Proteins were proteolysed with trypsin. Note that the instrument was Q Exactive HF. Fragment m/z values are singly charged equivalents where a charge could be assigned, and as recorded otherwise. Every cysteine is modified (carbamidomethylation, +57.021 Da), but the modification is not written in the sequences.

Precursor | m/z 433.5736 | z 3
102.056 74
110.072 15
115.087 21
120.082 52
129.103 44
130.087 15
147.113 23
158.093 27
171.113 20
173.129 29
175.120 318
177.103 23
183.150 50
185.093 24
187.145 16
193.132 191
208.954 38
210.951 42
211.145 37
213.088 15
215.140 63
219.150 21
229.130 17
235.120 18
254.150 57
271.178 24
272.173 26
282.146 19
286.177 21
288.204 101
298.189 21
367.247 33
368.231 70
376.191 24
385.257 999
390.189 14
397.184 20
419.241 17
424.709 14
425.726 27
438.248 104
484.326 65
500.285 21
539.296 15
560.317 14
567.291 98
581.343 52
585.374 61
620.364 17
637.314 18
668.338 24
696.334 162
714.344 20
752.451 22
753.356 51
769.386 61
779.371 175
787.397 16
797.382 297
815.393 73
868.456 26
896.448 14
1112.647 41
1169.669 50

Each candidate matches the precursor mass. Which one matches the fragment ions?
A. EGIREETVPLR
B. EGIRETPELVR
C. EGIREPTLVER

The answer is A.

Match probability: 99%
Explained peaks: 102.056: a1, 158.093: y1-NH3, 171.113: int. GI, 175.120: y1, 183.150: int. PL-CO, 193.132: y3++, 211.145: int. PL, 271.178: y2-NH3, 282.146: b3-H2O, 288.204: y2, 367.247: y3-H2O, 368.231: y3-NH3, 385.257: y3, 438.248: b4-H2O, 484.326: y4, 500.285: y8++, 567.291: b5-H2O, 585.374: y5, 696.334: b6-H2O, 714.344: b6, 787.397: a7, 797.382: b7-H2O, 815.393: b7, 896.448: b8-H2O, 1112.647: y9, 1169.669: y10